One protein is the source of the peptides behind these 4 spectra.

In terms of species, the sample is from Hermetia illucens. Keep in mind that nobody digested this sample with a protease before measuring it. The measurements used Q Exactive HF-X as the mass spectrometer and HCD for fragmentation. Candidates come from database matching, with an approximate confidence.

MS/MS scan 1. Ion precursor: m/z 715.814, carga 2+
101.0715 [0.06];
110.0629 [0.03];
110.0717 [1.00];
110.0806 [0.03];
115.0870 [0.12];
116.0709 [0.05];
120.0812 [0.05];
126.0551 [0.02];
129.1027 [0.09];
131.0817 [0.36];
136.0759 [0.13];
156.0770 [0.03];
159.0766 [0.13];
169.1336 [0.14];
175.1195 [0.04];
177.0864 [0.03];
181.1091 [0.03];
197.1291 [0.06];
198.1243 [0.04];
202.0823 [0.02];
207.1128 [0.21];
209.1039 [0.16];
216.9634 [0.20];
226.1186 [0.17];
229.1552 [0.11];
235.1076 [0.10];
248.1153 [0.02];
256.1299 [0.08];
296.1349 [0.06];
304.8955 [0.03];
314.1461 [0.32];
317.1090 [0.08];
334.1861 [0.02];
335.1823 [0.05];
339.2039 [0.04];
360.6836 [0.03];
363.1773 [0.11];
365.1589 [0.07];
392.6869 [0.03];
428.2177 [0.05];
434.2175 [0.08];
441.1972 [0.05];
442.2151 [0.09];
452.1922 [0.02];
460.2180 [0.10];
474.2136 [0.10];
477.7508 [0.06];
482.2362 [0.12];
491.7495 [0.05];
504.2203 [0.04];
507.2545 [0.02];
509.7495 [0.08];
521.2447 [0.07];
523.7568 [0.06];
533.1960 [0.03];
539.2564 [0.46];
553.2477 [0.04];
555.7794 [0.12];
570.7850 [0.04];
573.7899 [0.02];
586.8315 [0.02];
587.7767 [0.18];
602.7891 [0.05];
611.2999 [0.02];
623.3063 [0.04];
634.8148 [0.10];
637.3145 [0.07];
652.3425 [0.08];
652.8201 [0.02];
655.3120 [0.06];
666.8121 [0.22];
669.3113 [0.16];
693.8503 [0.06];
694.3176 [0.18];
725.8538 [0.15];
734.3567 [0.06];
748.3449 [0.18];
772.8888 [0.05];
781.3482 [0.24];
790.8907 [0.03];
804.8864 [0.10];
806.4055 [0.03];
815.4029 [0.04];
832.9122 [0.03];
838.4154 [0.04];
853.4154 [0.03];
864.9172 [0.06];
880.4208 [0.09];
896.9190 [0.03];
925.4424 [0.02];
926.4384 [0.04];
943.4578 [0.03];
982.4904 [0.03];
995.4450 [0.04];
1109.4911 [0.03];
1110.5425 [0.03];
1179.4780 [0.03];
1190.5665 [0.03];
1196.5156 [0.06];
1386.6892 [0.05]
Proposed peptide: SFSNDVSPDGSYR, probability 99%
Labelled peaks: y7+ 781.3482; a2+ 207.1128; y6+ 694.3176; Y immonium 136.0759; y4+ 482.2362; b2+ 235.1076; y8+ 880.4208; y11+ 1196.5156; F immonium 120.0812; y9+ 995.4450; y1+ 175.1195; b5-H2O+ 533.1960; y10+ 1109.4911

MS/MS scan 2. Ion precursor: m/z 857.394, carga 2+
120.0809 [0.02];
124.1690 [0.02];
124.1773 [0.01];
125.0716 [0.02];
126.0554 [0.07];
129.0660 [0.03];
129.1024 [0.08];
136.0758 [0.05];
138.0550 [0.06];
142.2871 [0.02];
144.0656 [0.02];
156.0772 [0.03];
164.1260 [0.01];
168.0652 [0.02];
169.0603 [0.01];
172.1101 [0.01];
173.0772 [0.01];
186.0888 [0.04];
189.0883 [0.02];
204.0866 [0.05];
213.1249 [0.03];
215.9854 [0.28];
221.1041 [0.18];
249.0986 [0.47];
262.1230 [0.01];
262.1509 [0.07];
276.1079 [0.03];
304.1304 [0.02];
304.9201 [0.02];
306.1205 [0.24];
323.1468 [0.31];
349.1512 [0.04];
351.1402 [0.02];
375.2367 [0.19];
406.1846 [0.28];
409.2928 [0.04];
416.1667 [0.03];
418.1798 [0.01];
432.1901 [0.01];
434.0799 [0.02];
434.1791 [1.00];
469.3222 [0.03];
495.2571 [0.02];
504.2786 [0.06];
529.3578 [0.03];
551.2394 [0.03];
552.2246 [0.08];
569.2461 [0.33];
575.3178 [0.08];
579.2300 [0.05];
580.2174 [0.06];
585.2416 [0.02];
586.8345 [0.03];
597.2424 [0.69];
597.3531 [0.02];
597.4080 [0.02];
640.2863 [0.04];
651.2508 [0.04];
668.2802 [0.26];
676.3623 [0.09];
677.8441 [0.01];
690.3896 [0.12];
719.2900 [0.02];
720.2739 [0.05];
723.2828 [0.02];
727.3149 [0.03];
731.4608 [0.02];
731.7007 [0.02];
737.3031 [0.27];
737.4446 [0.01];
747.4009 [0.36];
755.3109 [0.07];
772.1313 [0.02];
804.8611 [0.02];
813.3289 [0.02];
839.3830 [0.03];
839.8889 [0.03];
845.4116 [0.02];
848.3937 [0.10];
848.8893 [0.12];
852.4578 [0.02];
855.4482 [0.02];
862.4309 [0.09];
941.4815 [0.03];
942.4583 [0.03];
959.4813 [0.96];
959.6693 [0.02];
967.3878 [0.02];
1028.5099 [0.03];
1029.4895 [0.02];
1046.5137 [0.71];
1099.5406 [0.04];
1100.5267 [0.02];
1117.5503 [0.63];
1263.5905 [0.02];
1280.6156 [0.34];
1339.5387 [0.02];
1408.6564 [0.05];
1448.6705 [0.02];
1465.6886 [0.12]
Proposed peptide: [Gln->pyro-Glu]-QHGQYASPDATAEIRS, probability 99%
Labelled peaks: b4+ 434.1791; y9+ 959.4813; y10+ 1046.5137; b5+ 597.2424; y11+ 1117.5503; b2+ 249.0986; y7+ 747.4009; y12+ 1280.6156; a5+ 569.2461; internal HGQ 323.1468; a4+ 406.1846; b7-H2O+ 737.3031; b6+ 668.2802; b3+ 306.1205; y3+ 375.2367; a2+ 221.1041; y14+ 1465.6886; prec-NH3++ 848.8893; prec-H2O++ 848.3937; y6+ 676.3623; y8+ 862.4309; y5+ 575.3178; y2+ 262.1509; b7+ 755.3109; y4+ 504.2786; b5-NH3+ 580.2174; b5-H2O+ 579.2300; Y immonium 136.0758; y11-H2O+ 1099.5406; internal GQY 349.1512; a6+ 640.2863; internal GQ 186.0888; b6-NH3+ 651.2508; b4-H2O+ 416.1667; y10-H2O+ 1028.5099; a7+ 727.3149; y9-NH3+ 942.4583; b9+ 967.3878; y11-NH3+ 1100.5267; y14-NH3+ 1448.6705; y10-NH3+ 1029.4895; y12-NH3+ 1263.5905

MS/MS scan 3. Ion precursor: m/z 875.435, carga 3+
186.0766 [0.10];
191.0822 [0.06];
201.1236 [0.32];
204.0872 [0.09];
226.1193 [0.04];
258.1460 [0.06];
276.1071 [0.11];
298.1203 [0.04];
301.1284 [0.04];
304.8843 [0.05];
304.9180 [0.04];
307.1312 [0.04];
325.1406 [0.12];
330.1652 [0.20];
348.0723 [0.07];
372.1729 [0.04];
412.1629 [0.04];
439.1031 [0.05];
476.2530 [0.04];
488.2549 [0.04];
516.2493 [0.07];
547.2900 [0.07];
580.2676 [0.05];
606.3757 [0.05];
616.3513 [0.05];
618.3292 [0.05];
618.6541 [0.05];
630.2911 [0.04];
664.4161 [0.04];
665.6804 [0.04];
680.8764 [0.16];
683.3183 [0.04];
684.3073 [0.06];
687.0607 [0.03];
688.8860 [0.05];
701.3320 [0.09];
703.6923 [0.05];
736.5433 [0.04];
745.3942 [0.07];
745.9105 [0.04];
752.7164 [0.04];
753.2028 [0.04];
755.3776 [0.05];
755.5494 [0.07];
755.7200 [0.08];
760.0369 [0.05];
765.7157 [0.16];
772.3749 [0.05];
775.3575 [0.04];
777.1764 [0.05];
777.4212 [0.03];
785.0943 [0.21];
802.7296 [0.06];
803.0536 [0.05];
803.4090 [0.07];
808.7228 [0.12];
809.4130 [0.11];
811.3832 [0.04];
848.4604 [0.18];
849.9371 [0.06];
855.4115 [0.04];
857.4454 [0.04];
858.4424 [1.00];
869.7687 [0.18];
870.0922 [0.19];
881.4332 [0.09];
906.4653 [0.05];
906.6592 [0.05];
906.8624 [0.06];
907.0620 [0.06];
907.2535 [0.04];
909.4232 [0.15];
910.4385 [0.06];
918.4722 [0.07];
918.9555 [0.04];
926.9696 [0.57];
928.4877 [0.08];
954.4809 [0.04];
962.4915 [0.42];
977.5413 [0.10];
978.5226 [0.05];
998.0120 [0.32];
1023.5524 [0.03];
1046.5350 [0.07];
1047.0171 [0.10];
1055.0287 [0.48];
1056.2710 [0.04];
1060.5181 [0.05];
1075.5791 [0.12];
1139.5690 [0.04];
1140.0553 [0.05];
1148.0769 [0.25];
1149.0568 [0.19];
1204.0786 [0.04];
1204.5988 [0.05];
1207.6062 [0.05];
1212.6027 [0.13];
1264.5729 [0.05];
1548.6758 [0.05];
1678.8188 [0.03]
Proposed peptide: SLEWNAAHPEEERPANEYVVKR, probability 99%
Labelled peaks: y14++ 858.4424; y15++ 926.9696; y18++ 1055.0287; y16++ 962.4915; y17++ 998.0120; b2+ 201.1236; y19++ 1148.0769; b3+ 330.1652; prec-NH3+++ 869.7687; y11++ 680.8764; y19+++ 765.7157; b8+ 909.4232; y20++ 1212.6027; y9+ 1075.5791; a8+ 881.4332; b6+ 701.3320; y15-NH3++ 918.4722; b4+ 516.2493; y12++ 745.3942; y14-NH3++ 849.9371; b6-NH3+ 684.3073; y10++ 616.3513; b11+ 1264.5729; b7+ 772.3749; y20-NH3++ 1204.0786; b13++ 775.3575; b6-H2O+ 683.3183; y19-NH3++ 1139.5690; internal WN 301.1284; y5+ 664.4161; a4+ 488.2549; b5+ 630.2911

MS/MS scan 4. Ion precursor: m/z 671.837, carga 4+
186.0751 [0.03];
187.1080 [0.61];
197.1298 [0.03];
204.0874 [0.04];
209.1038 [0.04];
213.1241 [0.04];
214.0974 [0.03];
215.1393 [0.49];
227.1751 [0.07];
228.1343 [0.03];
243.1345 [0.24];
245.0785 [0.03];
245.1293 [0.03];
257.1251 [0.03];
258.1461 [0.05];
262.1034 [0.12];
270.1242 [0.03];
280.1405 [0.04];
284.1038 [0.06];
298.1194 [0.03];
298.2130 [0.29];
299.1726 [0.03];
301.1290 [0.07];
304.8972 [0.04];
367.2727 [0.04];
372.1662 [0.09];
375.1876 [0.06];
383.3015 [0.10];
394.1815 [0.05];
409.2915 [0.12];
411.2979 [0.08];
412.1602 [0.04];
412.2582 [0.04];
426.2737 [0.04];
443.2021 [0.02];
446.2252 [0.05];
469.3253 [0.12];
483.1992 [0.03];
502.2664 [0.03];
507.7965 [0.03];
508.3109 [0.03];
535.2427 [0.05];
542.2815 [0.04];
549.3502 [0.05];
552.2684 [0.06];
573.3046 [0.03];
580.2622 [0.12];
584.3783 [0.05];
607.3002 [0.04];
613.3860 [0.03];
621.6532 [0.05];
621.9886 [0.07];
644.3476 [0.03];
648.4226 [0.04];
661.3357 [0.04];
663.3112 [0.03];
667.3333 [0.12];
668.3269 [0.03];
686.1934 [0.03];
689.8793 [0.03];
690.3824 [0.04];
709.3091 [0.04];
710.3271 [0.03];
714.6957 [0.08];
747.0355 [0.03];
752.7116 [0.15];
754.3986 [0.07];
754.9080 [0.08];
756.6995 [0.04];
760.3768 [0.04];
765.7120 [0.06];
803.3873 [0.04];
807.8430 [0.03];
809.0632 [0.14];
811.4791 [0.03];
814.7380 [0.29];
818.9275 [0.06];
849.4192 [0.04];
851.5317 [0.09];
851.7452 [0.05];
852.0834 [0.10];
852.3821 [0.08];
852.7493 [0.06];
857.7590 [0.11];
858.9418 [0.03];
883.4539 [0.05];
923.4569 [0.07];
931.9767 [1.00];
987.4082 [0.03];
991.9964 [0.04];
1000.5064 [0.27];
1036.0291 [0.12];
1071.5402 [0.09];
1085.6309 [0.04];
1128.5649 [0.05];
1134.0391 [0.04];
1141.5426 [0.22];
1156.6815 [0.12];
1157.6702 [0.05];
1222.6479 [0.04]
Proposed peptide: LEWNAAHPEEERPANEYVVKRF, probability 99%
Labelled peaks: y15++ 931.9767; a2+ 215.1393; y20+++ 814.7380; y16++ 1000.5064; b2+ 243.1345; y19+++ 752.7116; y16+++ 667.3333; y17++ 1036.0291; b10-H2O++ 580.2622; y21+++ 857.7590; y18++ 1071.5402; internal WNA 372.1662; y18+++ 714.6957; y12++ 754.3986; y15+++ M+1 621.9886; internal WN 301.1290; y15-NH3++ 923.4569; y13++ 818.9275; y19++ 1128.5649; y14++ 883.4539; y15+++ 621.6532; y4+ 549.3502; internal NAAH 394.1815; internal AAH 280.1405; y5+ 648.4226; y10+ 1222.6479; y11++ M+1 690.3824; y16-NH3++ 991.9964; internal AH 209.1038; y11++ 689.8793; y6+ 811.4791; internal NAA 257.1251; internal WNAA 443.2021

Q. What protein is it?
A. Uncharacterized protein (HERILL_LOCUS13176, A0A7R8YZ13).

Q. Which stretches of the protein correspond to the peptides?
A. QHGQYASPDATAEIRS (17-32), SFSNDVSPDGSYR (32-44), SLEWNAAHPEEERPANEYVVKR (110-131), LEWNAAHPEEERPANEYVVKRF (111-132).

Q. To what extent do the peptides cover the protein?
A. Coverage by residue: 51 of 132 (39%).